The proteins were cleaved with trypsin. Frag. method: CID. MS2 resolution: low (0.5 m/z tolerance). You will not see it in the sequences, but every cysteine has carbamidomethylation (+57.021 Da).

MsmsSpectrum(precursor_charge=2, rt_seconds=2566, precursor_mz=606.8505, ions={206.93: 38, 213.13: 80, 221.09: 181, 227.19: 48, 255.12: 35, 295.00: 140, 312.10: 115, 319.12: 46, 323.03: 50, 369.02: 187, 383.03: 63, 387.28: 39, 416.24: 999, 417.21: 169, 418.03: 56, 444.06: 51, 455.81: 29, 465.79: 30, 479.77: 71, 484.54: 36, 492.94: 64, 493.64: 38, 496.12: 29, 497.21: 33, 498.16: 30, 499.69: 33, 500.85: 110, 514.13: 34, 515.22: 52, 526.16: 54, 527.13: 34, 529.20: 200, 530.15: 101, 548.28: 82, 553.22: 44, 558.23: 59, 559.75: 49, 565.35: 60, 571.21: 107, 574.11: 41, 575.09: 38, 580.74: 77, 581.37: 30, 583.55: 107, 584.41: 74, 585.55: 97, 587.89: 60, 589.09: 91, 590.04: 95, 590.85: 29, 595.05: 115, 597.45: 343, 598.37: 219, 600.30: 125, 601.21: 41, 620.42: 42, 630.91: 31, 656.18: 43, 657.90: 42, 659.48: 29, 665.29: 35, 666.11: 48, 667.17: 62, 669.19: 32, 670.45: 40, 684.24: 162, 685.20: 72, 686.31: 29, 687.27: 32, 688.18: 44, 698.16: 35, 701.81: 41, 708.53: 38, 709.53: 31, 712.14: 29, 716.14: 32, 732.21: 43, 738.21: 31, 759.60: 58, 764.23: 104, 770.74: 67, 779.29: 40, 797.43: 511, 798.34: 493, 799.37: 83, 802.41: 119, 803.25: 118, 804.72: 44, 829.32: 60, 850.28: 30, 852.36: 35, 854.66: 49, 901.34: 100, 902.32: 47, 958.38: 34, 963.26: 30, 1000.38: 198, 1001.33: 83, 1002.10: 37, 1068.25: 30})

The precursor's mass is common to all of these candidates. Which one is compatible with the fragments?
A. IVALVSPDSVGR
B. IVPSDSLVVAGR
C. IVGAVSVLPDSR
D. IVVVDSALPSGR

IVVVDSALPSGR, choice D. Totals of matched b and y ions: 6 for A, 5 for B, 6 for C and 14 for D.

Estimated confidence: very high, 99%
Assigned peaks: 213.13 b2, 312.10 b3, 319.12 y3, 416.24 y4, 417.21 y4+i, 500.85 y10^2, 526.16 b5, 529.20 y5, 597.45 precursor-H2O^2, 600.30 y6, 601.21 y6+i, 684.24 b7, 685.20 b7+i, 687.27 y7, 779.29 b8-H2O, 797.43 b8, 802.41 y8, 901.34 y9, 902.32 y9+i, 1000.38 y10, 1001.33 y10+i